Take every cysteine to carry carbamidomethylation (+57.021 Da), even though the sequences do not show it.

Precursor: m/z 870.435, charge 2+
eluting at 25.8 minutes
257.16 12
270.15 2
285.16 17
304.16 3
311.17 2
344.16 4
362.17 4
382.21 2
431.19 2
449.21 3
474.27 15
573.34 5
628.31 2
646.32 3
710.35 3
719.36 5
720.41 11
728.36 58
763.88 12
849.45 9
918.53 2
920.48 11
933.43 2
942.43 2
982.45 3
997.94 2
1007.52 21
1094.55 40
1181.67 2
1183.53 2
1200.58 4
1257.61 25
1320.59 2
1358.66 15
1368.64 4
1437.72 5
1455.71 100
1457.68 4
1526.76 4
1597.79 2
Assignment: AAAAPTYSSAEFVGLER (prob. 0.99)
Modifications: none | Chemical formula: C77H118N20O26 | Calculated mass: 1738.8526 Da | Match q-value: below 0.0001 | From protein: DnaJ domain protein (MXAN_6013, Q1CZM5) | Residues: 145-161 | Species: Myxococcus xanthus | Neutral mass: 1738.855 Da
What each peak is: 1455.71 -> y13, 728.36 -> y13++, 1094.55 -> y10, 1257.61 -> y11, 1007.52 -> y9, 285.16 -> b4, 1358.66 -> y12, 474.27 -> y4, 763.88 -> y14++, 257.16 -> a4, 920.48 -> y8, 720.41 -> y6, 849.45 -> y7, 719.36 -> y13-H2O++, 573.34 -> y5, 362.17 -> int. PTY, 344.16 -> int. PTY-H2O, 1526.76 -> y14, 449.21 -> int. PTYS, 304.16 -> y2, 646.32 -> b7, 628.31 -> b7-H2O, 270.15 -> int. APT, 1597.79 -> y15, 382.21 -> b5, 311.17 -> int. AAAP

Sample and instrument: Taxonomy: Myxococcus xanthus DK 1622. Conditions of this sample: strain: DK1622 background; material: cells. The proteins were cleaved with trypsin. Instrument used: Orbitrap Exploris 480. Fragmentation used: HCD.